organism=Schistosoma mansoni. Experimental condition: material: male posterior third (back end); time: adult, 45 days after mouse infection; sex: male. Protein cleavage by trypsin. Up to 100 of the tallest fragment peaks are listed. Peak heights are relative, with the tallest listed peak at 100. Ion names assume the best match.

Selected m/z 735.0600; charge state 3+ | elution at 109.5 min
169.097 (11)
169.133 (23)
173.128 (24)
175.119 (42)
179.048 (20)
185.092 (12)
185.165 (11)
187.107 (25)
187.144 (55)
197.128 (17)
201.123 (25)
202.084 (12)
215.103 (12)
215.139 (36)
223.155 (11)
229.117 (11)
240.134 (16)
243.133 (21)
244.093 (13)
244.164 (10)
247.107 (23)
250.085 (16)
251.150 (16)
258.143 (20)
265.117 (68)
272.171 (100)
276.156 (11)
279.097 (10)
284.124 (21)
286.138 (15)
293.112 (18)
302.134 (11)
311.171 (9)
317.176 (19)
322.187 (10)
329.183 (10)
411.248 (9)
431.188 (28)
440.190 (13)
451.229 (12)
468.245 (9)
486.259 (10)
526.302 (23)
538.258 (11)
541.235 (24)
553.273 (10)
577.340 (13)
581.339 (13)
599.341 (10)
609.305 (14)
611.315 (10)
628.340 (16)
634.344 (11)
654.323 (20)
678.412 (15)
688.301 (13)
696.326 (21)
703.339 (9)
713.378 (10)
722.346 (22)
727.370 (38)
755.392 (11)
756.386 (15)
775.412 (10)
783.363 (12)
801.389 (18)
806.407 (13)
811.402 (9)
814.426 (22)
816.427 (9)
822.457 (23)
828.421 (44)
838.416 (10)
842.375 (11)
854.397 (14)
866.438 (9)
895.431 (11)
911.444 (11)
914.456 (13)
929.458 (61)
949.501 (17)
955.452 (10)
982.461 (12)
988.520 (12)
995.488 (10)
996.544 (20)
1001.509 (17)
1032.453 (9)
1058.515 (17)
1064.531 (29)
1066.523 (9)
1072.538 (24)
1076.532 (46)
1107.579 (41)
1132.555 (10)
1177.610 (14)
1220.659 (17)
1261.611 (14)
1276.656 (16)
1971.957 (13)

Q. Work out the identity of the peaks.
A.
276.156  y2
526.302  y4
727.370  y6
828.421  y7
929.458  y8
1076.532  y9
1276.656  y11
243.133  b2
486.259  b4
599.341  b5
713.378  b6
814.426  b7
258.143  y2-18
811.402  y7-17
911.444  y8-18
1058.515  y9-18
468.245  b4-18
581.339  b5-18
996.544  b9-18
215.139  a2
311.171  internal-LNT-18
329.183  internal-LNT
440.190  internal-TSNH

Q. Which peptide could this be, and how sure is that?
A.
* IEDKLNTLSLFTTSNHIEK, probability 99%